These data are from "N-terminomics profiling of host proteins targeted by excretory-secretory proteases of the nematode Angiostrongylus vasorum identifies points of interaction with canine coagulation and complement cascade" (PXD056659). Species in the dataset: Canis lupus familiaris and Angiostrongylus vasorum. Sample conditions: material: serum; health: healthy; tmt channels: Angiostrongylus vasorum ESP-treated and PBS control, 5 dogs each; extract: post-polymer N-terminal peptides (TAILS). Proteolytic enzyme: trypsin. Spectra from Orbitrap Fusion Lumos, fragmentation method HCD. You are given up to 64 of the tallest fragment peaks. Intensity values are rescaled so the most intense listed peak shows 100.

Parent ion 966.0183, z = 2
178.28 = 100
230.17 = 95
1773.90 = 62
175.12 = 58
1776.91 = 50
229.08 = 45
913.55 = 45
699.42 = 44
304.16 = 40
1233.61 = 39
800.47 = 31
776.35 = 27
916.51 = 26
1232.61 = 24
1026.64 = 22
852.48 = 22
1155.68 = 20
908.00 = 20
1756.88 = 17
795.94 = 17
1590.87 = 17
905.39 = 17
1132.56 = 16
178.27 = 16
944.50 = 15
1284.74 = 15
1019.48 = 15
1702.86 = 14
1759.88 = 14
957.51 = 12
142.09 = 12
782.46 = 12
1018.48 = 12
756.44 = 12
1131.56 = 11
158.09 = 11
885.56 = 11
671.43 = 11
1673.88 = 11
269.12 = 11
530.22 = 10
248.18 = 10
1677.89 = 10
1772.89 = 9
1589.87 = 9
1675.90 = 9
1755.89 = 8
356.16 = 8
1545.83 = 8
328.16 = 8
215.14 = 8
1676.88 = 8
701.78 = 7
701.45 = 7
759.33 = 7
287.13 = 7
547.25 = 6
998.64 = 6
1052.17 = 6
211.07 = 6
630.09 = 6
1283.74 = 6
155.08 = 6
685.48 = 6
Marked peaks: 175.12 is y1 +R, 304.16 is y2 +E, 547.25 is y4 +NE, 776.35 is y6 +QT, 905.39 is y7 +E, 1018.48 is y8 +I, 1131.56 is y9 +L, 1232.61 is y10 +T, 699.42 is b3 +(tmt)-QIK(succ), 800.47 is b4 +T, 913.55 is b5 +L, 1026.64 is b6 +I, 1155.68 is b7 +E, 1283.74 is b8 +Q, 158.09 is y1-NH3, 287.13 is y2-NH3, 530.22 is y4-NH3, 759.33 is y6-NH3, 782.46 is b4-H2O, 671.43 is a3, 885.56 is a5, 998.64 is a6, 957.51 is prec-NH3++, 230.17 is cleaved tag, 1019.48 is y8 M+1
ID: (tmt)-QIK(succ)TLIEQTNEER, 0.90
PTMs: a TMT 6/10/11-plex tag on the N-terminus and succinylation on K3
Formula: C79[13C]4H140N21[15N]O30
Mass error: +0.5 ppm
Matched intensity: 45%
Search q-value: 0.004
Order taken from the database: Q1-K3, N10-E11